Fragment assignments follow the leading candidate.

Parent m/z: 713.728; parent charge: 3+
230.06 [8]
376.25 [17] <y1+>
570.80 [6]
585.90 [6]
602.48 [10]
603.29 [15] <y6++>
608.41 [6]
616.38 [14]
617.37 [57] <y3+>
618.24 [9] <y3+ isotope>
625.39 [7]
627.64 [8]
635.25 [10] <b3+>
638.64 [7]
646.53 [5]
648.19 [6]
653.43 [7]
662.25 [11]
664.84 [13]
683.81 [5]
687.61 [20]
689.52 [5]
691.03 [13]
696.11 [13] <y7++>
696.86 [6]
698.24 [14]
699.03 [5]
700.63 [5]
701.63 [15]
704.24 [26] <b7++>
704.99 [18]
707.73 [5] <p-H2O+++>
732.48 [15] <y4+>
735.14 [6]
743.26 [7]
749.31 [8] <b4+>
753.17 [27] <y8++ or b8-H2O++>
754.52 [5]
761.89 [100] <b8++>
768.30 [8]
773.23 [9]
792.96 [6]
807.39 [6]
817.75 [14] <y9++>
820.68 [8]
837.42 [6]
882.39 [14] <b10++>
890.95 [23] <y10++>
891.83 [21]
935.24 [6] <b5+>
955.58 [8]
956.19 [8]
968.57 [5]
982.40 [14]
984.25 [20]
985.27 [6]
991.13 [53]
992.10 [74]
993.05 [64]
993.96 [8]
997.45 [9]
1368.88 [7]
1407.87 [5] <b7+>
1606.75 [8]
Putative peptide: (tmt)-EFENWK(tmt)DDLQK(tmt)
Confidence: confident
Chemical formula: C89[13C]12H154N19[15N]3O28; Calculated monoisotopic mass: 2138.1617 Da; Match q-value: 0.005

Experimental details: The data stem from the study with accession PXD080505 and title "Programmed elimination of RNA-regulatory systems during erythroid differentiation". Organisms in this study: Homo sapiens and Mus musculus. Sample conditions: material: sorted blood reticulocytes; method: TMT multiplexed, SPS-MS3 with FAIMS; fraction: BPRP fraction 05. Protease: trypsin. Fragmentation was carried out by CID. Fragment tolerance: 0.5 m/z.